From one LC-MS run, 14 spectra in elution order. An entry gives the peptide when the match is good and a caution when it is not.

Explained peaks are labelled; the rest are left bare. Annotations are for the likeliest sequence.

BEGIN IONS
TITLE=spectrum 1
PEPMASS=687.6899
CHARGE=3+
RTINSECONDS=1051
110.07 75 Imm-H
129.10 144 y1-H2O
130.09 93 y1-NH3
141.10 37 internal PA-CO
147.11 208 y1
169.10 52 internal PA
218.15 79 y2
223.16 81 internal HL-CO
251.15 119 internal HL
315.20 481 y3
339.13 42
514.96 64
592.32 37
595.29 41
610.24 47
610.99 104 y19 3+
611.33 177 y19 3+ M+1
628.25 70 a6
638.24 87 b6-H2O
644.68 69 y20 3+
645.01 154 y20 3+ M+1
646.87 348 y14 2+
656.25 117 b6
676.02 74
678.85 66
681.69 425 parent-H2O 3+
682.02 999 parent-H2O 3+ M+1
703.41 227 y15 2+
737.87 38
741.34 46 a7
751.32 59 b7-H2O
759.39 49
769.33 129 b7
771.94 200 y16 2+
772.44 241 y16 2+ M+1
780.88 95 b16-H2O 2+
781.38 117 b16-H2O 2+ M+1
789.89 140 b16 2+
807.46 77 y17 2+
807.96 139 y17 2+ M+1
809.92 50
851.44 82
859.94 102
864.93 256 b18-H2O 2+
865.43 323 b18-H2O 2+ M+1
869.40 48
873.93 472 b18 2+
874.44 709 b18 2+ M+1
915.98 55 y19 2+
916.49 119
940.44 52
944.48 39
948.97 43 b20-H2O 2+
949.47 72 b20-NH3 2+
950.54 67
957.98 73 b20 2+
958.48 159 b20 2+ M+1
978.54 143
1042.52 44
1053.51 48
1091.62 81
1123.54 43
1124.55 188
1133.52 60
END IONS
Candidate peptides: {"ETGC(+57.02)AHLGAQGPK(+42.05)AASPAPAK": "35%"}

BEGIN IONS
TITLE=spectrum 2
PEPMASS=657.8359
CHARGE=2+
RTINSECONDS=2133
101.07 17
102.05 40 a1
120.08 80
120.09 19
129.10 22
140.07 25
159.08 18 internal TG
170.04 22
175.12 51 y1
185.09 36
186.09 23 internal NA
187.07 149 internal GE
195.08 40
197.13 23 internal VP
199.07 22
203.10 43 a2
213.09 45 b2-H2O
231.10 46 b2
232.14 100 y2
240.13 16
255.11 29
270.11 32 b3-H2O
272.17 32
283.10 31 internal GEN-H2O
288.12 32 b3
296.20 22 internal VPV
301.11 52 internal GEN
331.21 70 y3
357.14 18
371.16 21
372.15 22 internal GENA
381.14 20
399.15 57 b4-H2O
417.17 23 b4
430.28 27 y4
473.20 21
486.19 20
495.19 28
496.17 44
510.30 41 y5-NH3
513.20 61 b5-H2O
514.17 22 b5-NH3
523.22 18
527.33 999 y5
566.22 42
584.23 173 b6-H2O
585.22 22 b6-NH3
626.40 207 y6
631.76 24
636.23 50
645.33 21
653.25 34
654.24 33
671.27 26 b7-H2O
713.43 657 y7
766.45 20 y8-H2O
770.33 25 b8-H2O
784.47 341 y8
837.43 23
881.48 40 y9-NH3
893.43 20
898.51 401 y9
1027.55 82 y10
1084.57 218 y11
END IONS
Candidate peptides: {"ETGENASVPVVGR": "99%"}

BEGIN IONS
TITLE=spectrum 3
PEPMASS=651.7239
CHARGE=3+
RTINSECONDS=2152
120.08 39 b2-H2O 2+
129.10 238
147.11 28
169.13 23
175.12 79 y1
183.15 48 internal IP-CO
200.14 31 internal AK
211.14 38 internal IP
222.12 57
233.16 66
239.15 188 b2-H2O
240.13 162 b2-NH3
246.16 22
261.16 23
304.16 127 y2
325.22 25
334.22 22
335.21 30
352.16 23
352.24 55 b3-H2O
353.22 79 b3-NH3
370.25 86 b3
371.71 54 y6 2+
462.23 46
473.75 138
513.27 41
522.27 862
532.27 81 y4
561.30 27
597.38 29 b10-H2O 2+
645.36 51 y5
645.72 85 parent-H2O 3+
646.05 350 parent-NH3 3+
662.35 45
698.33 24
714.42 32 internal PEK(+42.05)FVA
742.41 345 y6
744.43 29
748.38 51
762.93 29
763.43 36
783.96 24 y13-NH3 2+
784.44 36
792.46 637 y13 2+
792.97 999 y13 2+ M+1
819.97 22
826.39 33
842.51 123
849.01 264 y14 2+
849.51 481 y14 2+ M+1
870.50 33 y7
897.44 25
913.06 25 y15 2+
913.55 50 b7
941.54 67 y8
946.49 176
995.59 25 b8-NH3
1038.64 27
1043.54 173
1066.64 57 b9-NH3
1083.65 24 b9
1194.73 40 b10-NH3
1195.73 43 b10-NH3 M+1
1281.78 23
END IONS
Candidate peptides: {"QKIPEK(+42.05)FVAKPIVEER": "85%"}

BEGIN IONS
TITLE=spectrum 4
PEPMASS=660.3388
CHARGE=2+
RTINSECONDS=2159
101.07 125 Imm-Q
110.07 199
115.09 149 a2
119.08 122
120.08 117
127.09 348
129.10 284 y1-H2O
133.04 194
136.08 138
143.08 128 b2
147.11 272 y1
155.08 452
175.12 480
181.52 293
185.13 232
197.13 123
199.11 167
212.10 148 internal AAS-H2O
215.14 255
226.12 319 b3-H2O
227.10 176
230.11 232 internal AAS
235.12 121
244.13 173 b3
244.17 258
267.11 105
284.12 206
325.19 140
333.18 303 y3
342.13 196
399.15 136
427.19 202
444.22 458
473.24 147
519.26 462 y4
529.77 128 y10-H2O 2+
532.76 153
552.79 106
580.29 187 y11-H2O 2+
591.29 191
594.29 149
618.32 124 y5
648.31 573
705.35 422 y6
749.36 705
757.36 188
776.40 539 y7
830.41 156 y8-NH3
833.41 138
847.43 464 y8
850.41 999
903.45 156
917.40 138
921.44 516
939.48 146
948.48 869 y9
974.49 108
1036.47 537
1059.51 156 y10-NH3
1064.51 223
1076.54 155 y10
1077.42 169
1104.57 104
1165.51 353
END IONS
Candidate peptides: {"AATQTAASVWGEK": "99%"}

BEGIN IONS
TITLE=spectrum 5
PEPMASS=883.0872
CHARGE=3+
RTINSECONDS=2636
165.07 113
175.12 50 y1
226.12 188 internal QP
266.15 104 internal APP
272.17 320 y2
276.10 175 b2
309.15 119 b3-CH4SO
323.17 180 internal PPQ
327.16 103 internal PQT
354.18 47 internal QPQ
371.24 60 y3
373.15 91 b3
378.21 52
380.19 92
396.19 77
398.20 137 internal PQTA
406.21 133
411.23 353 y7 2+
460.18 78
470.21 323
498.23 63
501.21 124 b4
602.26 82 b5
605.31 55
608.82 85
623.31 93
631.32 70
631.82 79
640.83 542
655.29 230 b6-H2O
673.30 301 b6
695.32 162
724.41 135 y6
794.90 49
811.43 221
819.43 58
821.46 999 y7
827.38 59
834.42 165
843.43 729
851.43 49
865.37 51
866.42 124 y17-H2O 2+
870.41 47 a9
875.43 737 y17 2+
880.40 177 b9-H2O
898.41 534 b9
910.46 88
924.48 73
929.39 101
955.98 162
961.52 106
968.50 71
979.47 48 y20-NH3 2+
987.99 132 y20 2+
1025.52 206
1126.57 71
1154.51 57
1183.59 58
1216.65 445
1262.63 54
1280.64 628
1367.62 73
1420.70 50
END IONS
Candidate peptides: {"M(+15.99)QPQTAPGAPPAGM(+31.99)PGTGMPPQQVPR": "25%", "M(+15.99)QPQTAPGAPPAGMPGTGM(+31.99)PPQQVPR": "15%"}

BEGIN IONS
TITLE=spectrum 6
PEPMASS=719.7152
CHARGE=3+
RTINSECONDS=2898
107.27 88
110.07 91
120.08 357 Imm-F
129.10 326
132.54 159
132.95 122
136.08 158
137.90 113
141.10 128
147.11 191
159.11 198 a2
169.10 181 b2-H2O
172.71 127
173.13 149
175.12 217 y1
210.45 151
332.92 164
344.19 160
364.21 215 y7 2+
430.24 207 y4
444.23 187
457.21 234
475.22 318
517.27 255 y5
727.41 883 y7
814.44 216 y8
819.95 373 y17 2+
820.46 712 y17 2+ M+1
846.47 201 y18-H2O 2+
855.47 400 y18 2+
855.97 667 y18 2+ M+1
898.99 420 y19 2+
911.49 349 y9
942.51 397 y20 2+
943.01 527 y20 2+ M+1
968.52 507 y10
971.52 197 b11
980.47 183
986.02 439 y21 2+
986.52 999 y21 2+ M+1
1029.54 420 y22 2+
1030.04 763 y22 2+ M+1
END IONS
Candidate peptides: {"VSSSSAGGK(+42.05)APAFGPSPLSPASR": "80%"}

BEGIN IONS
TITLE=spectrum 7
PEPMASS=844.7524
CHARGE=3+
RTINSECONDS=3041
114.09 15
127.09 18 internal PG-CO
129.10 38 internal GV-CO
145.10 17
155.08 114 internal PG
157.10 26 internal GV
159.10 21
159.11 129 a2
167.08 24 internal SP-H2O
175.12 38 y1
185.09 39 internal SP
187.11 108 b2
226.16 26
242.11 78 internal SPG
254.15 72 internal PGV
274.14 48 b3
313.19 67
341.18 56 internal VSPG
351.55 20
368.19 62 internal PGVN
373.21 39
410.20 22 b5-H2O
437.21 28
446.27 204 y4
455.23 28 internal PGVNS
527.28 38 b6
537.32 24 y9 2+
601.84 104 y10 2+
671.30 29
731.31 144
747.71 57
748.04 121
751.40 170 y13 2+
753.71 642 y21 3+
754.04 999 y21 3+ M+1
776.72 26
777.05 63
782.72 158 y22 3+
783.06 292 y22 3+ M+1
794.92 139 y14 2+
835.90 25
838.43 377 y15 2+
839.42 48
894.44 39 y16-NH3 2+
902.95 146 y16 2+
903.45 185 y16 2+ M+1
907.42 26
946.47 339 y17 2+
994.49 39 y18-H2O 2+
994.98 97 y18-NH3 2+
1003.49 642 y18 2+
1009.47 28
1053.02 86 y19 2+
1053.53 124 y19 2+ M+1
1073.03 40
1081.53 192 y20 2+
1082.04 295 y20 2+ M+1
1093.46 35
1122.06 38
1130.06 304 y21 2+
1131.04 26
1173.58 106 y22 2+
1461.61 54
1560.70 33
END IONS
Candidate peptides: {"SVSPGVNSESSPSDELTK(+42.05)QDGLTR": "85%"}

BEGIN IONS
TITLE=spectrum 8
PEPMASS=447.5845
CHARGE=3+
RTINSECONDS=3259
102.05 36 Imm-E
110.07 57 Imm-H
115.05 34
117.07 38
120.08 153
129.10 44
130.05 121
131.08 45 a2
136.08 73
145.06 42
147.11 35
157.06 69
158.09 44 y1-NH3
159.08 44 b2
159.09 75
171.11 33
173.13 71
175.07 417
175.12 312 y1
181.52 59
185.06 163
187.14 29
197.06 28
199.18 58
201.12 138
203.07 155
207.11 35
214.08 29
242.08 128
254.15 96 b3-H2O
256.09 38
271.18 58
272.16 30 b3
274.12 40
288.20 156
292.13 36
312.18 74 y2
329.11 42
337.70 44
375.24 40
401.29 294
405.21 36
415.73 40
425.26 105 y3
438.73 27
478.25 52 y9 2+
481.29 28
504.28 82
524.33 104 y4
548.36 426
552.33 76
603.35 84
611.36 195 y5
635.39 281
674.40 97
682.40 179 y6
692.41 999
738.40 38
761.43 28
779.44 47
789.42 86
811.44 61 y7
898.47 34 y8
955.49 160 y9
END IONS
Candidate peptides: {"ASLLGSEASVLHR via the M+1 peak": "99%"}

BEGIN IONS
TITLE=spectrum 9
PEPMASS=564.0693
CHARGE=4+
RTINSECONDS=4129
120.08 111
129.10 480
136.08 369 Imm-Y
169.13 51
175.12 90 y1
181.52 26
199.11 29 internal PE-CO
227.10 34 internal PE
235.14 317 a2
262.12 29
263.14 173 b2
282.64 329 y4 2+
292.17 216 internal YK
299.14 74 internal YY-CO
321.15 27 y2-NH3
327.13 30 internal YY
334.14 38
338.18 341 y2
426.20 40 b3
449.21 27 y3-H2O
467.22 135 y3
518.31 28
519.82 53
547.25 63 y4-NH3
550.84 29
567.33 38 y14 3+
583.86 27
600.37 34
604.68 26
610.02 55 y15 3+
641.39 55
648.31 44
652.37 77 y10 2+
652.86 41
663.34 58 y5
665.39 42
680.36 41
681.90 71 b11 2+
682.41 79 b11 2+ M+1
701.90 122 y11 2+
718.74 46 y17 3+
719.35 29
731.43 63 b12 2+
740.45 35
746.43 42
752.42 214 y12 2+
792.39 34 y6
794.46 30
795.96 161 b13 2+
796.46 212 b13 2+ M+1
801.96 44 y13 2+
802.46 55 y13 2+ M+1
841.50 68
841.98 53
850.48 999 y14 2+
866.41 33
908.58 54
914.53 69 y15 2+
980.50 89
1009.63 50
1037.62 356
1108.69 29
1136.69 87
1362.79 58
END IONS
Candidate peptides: {"VYYKPVTVEK(+42.05)IVEVPEYR": "85%"}

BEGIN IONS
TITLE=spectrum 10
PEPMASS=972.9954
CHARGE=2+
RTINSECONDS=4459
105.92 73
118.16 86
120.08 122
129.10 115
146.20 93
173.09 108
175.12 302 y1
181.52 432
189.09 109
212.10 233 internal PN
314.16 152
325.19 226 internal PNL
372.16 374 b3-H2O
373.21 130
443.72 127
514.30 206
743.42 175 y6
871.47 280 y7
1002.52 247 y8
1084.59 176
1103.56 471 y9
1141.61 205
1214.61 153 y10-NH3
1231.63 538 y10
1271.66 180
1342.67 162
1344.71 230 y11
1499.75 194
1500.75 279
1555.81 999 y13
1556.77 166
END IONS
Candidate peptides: {"ELM(+15.99)PNLQTMQNLQNVR": "90%"}

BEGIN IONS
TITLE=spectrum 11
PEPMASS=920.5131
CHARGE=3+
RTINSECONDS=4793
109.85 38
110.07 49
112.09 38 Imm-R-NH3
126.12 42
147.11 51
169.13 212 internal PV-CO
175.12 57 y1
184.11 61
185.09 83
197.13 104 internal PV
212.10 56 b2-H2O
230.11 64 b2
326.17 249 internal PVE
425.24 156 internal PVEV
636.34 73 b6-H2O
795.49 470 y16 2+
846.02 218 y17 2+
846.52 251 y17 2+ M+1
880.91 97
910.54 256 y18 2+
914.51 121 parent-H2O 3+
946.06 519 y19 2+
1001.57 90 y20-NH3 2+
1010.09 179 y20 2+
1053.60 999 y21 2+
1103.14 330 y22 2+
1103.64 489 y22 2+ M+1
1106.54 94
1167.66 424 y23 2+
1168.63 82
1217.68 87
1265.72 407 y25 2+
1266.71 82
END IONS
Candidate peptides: {"QTPVEVSQAETPGLTVGSVVLGPAPK(+42.05)R": "30%"}

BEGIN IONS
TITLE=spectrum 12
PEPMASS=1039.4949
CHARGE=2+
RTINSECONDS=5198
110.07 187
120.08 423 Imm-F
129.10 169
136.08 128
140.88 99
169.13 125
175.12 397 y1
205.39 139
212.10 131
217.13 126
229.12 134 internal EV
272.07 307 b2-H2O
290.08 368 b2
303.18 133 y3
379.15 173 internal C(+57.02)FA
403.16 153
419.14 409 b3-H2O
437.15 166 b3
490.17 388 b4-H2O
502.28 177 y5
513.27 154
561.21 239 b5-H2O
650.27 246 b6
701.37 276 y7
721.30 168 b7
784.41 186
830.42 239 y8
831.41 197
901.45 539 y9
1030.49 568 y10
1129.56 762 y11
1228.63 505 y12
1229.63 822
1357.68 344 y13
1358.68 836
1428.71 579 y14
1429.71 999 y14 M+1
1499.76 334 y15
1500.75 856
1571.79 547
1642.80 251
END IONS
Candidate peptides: {"EC(+57.02)FAAAAEVVEAEAQQAGAR": "90%"}

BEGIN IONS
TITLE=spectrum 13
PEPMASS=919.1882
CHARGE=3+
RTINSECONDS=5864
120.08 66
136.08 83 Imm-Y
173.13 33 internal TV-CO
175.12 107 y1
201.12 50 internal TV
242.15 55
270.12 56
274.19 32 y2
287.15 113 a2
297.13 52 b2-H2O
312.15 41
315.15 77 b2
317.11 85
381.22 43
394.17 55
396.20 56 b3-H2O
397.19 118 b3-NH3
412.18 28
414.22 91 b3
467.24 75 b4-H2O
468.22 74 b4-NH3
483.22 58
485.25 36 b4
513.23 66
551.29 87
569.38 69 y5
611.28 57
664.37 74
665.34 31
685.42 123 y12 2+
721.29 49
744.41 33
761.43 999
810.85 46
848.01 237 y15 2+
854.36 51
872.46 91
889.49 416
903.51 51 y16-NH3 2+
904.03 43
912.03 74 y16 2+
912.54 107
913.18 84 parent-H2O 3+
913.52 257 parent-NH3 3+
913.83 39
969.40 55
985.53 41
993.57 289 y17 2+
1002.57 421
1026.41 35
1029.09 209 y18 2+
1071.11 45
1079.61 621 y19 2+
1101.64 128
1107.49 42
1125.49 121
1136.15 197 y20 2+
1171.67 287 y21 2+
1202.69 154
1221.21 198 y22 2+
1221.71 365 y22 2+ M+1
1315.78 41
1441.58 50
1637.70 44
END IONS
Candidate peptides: {"QWVAITAYQPIDTVTK(+42.05)TVEVPVVR": "80%"}

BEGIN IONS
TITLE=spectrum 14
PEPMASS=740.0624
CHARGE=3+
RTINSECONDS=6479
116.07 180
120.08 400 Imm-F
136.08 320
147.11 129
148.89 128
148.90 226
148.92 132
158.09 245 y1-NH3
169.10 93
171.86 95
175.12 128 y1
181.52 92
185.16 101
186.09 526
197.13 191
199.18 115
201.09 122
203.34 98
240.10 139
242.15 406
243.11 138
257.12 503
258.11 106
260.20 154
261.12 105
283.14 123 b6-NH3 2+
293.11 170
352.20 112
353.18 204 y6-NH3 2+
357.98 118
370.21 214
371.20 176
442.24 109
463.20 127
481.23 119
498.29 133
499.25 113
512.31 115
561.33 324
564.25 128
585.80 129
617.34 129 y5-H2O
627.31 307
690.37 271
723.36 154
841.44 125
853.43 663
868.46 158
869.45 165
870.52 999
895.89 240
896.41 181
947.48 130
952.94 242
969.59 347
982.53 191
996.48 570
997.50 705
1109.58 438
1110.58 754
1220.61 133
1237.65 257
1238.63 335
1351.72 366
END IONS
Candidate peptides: {"GEPAARAASFRTAPLSFELAR": "15%", "QQQLQLLQQLQQPQLQQQ": "15%"}

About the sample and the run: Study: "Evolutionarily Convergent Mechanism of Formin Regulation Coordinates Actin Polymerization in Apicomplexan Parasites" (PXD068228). Organism of origin: Toxoplasma gondii ME49. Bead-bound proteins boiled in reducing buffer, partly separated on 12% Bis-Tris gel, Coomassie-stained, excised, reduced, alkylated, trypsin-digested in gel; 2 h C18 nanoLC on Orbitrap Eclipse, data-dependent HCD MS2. Sample details: strain: ME49; extract: in-gel tryptic digest. Protease for the digest: trypsin. Instrument for these spectra: Orbitrap Eclipse.